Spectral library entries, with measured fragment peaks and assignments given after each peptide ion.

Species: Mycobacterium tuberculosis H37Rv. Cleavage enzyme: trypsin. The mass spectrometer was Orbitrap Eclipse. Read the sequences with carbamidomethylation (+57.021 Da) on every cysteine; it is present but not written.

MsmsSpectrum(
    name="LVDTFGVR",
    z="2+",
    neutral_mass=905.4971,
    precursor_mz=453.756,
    ms2=[(694.354,100,"y6"),(251.167,93),(365.223,85),(519.167,75),(175.119,64,"y1"),(185.165,60,"a2"),(458.256,43),(579.326,36,"y5"),(793.422,34,"y7"),(143.118,32),(522.777,30),(340.162,29),(120.081,26,"imm(F)"),(147.113,26),(110.071,25),(531.289,25),(226.119,23),(129.102,23),(181.666,23),(133.064,22),(735.382,22),(130.086,21),(513.772,21),(572.310,20),(605.307,19),(447.568,18),(628.379,17),(170.060,17),(648.211,17),(422.737,16),(159.092,16),(599.333,16),(201.123,16),(432.240,15),(360.199,15),(447.180,15),(692.381,14),(223.156,14),(478.278,13,"y4"),(170.092,13)]
)
Confidence: confident

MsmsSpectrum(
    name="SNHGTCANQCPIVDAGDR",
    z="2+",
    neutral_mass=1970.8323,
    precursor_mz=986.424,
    ms2=[(418.205,100,"y4"),(842.437,52,"y8"),(175.119,39,"y1"),(110.071,36,"imm(H)"),(965.943,32),(339.142,29,"b3"),(533.231,28,"y5"),(181.663,24),(1002.462,23,"y9"),(321.132,20,"b3-18"),(396.164,18,"b4"),(1244.585,17,"y11"),(503.958,17),(502.954,17),(322.113,16,"b3-17"),(885.894,15,"y16(2+)"),(1245.566,15),(195.088,14,"HG internal"),(1315.615,13,"y12"),(632.302,12,"y6"),(1113.485,9,"y10-17"),(615.148,9),(205.949,9),(175.101,7),(110.077,5)]
)
Confidence: confident